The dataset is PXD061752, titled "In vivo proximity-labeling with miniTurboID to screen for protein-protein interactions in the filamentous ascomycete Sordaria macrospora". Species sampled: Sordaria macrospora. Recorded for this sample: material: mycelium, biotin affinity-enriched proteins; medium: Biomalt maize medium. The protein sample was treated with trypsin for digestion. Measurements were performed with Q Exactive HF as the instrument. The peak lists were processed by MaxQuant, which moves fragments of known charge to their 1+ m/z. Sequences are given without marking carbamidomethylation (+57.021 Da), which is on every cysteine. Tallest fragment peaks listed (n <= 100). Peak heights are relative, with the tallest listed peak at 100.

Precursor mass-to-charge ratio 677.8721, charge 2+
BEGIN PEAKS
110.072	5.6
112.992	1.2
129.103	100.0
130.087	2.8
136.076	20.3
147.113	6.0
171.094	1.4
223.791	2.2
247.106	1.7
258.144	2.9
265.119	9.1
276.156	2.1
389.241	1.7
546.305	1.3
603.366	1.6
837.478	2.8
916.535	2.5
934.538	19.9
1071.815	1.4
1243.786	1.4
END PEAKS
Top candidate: EYKPPHTIIEK
Match probability: 99%
Elemental formula: C63H99N15O18; Matched intensity: 95%; Species: Sordaria macrospora; Precursor neutral mass: 1353.730 Da; Residues whose order the peaks leave open: E1-K3, P5-H6, T7-I8
Interpreted peaks: 110.072 = immonium H, 129.103 = y1-H2O, 130.087 = y1-NH3, 136.076 = immonium Y, 147.113 = y1, 258.144 = y2-H2O, 265.119 = a2, 276.156 = y2, 389.241 = y3, 546.305 = int(PPHTI), 603.366 = y5, 837.478 = y7, 916.535 = y8-H2O, 934.538 = y8